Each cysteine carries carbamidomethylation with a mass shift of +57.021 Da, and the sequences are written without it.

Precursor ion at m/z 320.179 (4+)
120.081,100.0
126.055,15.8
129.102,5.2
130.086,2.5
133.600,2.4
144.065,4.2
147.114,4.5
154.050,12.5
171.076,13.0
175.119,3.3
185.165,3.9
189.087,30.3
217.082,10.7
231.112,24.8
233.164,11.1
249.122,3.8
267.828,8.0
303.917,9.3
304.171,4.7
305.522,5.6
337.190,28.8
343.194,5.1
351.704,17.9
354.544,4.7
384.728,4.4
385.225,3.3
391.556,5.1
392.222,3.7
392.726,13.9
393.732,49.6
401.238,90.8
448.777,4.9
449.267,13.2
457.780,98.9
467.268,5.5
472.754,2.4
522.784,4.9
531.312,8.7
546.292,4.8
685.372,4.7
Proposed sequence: SEFLVRENRK
Probability: 99%
Could also be: nothing close
PTMs: none | Formula: C55H92N18O17 | Intensity explained: 66% | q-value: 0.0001 | Residues whose order the peaks leave open: S1-E2, R6-R9
Peaks accounted for: 147.11 -> y1, 351.70 -> y5++, 401.24 -> y6++, 267.83 -> y6+++, 457.78 -> y7++, 305.52 -> y7+++, 531.31 -> y8++, 354.54 -> y8+++, 217.08 -> b2, 129.10 -> y1-H2O, 130.09 -> y1-NH3, 685.37 -> y5-NH3, 343.19 -> y5-NH3++, 392.73 -> y6-NH3++, 448.78 -> y7-H2O++, 449.27 -> y7-NH3++, 189.09 -> a2, 120.08 -> immonium F

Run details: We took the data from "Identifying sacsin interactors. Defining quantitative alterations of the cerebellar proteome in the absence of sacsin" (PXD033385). Organisms in this study: Homo sapiens and Mus musculus. Experimental condition: strain: C57BL/6; material: cerebellum; genotype: Sacs knockout; extract: whole tissue lysate (8 M urea); method: Orbitrap Exploris 480. The proteins underwent trypsin digestion. Spectra were acquired by HCD fragmentation.